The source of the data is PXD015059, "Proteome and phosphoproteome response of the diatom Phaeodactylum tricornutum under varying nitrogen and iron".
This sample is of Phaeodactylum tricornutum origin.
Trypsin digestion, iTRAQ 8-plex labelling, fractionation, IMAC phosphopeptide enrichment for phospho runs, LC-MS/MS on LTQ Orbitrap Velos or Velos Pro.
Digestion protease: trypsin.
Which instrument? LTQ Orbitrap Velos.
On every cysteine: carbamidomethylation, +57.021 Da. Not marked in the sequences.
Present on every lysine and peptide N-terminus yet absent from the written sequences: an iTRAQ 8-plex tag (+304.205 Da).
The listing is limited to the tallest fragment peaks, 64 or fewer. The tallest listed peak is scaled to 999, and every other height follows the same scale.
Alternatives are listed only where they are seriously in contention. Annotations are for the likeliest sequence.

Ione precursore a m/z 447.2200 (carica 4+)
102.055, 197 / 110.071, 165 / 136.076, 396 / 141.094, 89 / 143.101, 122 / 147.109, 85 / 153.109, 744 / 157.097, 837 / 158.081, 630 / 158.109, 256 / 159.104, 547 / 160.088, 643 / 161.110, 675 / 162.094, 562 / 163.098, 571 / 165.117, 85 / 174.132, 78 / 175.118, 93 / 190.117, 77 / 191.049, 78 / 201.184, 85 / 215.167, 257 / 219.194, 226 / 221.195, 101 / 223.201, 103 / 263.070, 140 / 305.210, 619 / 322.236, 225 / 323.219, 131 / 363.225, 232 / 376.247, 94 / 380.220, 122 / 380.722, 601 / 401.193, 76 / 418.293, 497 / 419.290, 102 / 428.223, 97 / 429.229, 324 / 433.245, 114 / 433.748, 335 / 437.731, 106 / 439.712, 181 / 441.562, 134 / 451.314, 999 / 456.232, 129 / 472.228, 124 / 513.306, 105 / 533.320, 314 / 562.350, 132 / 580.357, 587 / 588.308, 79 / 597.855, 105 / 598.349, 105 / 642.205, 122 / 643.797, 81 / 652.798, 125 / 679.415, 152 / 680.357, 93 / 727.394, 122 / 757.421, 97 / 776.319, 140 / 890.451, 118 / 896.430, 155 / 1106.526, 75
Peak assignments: 451.314 [y(1) +K], 580.357 [y(2) +E], 727.394 [y(3) +M(+15.99)], 890.451 [y(4) +Y], 1106.526 [y(6) +SE], 418.293 [b(1) +L], 533.320 [b(2) +D], 680.357 [b(3) +M(+15.99)], 896.430 [b(5) +SE], 562.350 [y(2)-H2O], 102.055 [imm(E)], 136.076 [imm(Y)], 305.210 [tag ion]
Likeliest peptide: LDM(+15.99)SEYM(+15.99)EK
Chance of being right: 0.45
Also possible: IDM(+15.99)SEYM(+15.99)EK - 0.45
Mass alone cannot separate the I and L versions.
Precursor neutral mass: 1784.851 Da